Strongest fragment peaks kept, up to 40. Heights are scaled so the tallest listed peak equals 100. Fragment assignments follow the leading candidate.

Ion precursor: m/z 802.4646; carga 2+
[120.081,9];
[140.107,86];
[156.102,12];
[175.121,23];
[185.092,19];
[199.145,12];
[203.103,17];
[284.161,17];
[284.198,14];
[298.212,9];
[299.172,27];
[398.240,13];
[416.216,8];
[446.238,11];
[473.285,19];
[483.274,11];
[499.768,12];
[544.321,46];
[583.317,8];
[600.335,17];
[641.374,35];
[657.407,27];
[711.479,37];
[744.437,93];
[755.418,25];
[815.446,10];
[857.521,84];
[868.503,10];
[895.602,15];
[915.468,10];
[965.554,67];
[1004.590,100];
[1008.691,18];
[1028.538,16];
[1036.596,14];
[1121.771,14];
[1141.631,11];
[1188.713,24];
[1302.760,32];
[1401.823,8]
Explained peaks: y8 at 1004.590; y6 at 744.437; y7 at 857.521; y4 at 544.321; y10 at 1302.760; NK(prop) internal at 299.172; y5 at 657.407; y9 at 1188.713; y1 at 175.121; y3 at 473.285; b2-H2O at 185.092; b2 at 203.103; b3-H2O at 284.161; b5 at 600.335; VNK(prop) internal at 398.240; NK(prop)F internal at 446.238; imm(F) at 120.081; y11 at 1401.823; b4 at 416.216
Proposed sequence: TTVNK(prop)FLSLANK(prop)R [0.90]
Mods: propionylation on K5 and propionylation on K12
Monoisotopic mass: 1602.9093 Da
Error: +3.3 ppm
Intensity explained: 57%
Bonds covered: 10 of 12
Protein match: U3 small nucleolar RNA-associated protein NOL7 (NOL7, Q9UMY1)
Protein's organism: Homo sapiens
Observed mass: 1602.915 Da
Order not shown by the fragments: N11-K12

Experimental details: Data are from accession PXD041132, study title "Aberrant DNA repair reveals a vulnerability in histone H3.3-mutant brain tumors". The biological source of the sample is Homo sapiens. The digest was prepared with trypsin. Acquisition details: instrument Q Exactive HF, fragmentation HCD.